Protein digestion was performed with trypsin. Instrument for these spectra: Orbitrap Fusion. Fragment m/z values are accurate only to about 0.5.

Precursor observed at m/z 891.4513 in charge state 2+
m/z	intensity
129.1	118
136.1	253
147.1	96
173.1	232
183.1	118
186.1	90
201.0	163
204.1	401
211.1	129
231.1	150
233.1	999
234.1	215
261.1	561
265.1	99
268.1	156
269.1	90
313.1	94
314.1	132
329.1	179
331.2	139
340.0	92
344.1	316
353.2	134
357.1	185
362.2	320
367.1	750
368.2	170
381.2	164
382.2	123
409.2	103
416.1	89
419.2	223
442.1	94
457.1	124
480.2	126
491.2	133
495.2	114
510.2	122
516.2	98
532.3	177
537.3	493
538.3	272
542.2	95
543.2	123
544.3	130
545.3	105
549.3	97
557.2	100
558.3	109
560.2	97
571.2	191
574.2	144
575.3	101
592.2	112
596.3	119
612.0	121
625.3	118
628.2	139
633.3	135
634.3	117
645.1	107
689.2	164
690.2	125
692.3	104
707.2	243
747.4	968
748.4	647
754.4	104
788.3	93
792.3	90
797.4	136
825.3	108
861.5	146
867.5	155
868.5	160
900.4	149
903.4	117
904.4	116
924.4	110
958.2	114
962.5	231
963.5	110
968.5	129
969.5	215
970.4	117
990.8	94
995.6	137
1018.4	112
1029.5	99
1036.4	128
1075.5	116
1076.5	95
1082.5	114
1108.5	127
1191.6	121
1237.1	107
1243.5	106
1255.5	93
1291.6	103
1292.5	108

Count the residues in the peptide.
16 residues long.

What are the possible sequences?
PYTETDLTNPLGIYGK (0.99)

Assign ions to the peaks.
y(1)-18 = 129.1, imm. Y = 136.1, y(1) = 147.1, y(2)-18 = 186.1, y(2) = 204.1, a(2) = 233.1, b(2) = 261.1, b(3)-18 = 344.1, b(3) = 362.2, y(3) = 367.1, y(3) isotope = 368.2, y(4) = 480.2, b(4) = 491.2, y(5) = 537.3, b(5)-18 = 574.2, b(5) = 592.2, y(6)-17 = 633.3, b(6)-18 = 689.2, b(6) = 707.2, y(7) = 747.4, y(8) = 861.5, b(8)-18 = 903.4, y(9) = 962.5, y(9) isotope = 963.5, b(9)-17 = 1018.4, y(10) = 1075.5, y(10) isotope = 1076.5, y(12) = 1291.6

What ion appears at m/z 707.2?
You are looking at b(6) at m/z 707.2, which corresponds to the first 6 residues (PYTETD), charge 1+.